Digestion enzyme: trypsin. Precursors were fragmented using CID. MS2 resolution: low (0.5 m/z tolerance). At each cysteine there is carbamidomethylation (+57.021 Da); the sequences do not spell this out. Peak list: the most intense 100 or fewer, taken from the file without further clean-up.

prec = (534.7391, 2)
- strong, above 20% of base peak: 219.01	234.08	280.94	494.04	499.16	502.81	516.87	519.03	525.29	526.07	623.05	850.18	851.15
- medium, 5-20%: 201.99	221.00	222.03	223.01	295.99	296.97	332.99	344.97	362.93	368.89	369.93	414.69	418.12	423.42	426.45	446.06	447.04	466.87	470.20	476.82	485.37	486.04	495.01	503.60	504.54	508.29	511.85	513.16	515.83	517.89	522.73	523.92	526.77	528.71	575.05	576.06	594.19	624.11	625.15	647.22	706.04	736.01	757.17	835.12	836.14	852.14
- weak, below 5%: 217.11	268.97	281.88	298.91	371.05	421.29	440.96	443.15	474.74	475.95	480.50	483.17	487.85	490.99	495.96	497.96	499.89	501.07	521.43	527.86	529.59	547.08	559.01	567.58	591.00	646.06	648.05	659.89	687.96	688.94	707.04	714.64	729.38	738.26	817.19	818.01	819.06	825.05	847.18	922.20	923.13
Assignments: 234.08 -> y2 | 362.93 -> y3 | 494.04 -> y4 | 623.05 -> y5 | 850.18 -> y7 | 499.16 -> y8^2 | 219.01 -> b2 | 332.99 -> b3 | 446.06 -> b4 | 575.05 -> b5 | 706.04 -> b6 | 835.12 -> b7 | 922.20 -> b8 | 344.97 -> y3-H2O | 817.19 -> b7-H2O | 495.01 -> y4 13C | 576.06 -> b5 13C | 624.11 -> y5 13C | 836.14 -> b7 13C | 851.15 -> y7 13C
Peptide call: AM(+15.99)NLEMESK
ID confidence: confident, 99%
Mods: oxidation on M2
Molecular formula: C42H73N11O17S2
Calculated mass: 1067.4627 Da
Precursor mass error: +0.9 ppm
Residues whose order the peaks leave open: none